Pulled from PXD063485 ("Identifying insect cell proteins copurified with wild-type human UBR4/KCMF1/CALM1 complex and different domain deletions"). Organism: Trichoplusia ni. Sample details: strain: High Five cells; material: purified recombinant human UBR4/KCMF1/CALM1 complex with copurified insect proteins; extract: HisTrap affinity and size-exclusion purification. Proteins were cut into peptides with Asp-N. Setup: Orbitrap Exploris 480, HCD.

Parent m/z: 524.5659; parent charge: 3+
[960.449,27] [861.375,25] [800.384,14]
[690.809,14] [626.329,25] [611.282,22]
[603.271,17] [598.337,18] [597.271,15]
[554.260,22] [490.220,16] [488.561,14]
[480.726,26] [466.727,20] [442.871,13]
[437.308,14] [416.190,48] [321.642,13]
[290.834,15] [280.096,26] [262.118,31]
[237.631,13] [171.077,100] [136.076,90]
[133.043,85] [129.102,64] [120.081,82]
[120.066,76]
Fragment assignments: 133.043 is C(cam) immonium, 120.081 is F immonium, 120.066 is y1, 960.449 is b8, 480.726 is b8 2+, 280.096 is y2, 861.375 is b7, 611.282 is b10 2+, 554.260 is b9 2+
Ranking:
1. DKAKC(+57.02)EEVFNAC(+57.02)T (very strong)
PTMs: carbamidomethylation on C5 and carbamidomethylation on C12
Molecular formula: C64H102N18O24S2
Precursor mass error: +0.2 ppm
Intensity explained: 41%
Backbone bonds with an ion: 6 of 12
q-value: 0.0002
Precursor neutral mass: 1570.676 Da
Order not fixed by the main ion series: D1-E7